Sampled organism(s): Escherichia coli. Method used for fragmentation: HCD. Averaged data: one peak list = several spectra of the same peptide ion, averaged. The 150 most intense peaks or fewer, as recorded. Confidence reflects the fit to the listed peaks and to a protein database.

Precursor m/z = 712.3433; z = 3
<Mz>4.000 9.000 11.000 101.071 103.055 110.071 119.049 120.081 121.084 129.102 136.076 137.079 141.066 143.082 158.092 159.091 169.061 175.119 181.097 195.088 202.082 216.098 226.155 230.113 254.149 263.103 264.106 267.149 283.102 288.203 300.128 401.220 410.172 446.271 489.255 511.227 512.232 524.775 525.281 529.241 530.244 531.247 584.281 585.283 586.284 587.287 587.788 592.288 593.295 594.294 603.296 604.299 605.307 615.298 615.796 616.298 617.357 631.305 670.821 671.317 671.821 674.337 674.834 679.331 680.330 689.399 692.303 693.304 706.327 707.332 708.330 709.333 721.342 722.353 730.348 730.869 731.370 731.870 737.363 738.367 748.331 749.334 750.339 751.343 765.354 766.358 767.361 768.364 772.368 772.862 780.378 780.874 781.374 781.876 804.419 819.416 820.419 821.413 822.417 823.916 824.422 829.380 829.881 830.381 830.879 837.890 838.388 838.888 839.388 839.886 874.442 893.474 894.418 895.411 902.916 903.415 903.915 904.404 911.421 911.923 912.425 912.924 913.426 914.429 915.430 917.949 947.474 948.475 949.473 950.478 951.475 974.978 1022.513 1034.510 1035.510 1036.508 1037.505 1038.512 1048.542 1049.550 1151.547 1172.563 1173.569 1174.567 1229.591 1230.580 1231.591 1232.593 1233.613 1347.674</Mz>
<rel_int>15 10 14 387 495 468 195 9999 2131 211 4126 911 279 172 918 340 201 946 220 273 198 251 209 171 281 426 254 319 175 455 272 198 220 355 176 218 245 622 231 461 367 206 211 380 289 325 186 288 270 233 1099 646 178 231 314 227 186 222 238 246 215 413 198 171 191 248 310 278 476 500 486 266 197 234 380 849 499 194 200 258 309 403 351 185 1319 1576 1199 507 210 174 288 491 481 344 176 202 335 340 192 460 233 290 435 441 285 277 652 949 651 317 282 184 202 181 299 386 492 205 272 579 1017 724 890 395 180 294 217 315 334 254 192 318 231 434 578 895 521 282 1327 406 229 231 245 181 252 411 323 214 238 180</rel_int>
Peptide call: N[+0.9840]ANSTWLNGQPFDKDLSAR 60%; or NAN[+0.9840]STWLNGQPFDKDLSAR 35%
Source protein: Fructokinase (mak, P23917); Taxon: Escherichia coli
Marked peaks, taking the likeliest candidate:
101.07: immonium Q
120.08: immonium F
121.08: immonium F iso1
158.09: y1-NH3
159.09: immonium W
169.06: b2-H2O
175.12: y1
283.10: b3-H2O
300.13: internal-NGQ
401.22: internal-TWL
446.27: y4
524.78: y9 2+
525.28: y9 2+ iso1
674.34: y12 2+
674.83: y12 2+ iso1
689.40: y6
730.87: y13 2+
731.37: y13 2+ iso1
731.87: y13 2+ iso2
804.42: y7
823.92: y14 2+
824.42: y14 2+ iso1
874.44: y15 2+
917.95: y16 2+
974.98: y17 2+
1048.54: y9
1049.55: y9 iso1
1233.61: y11
1347.67: y12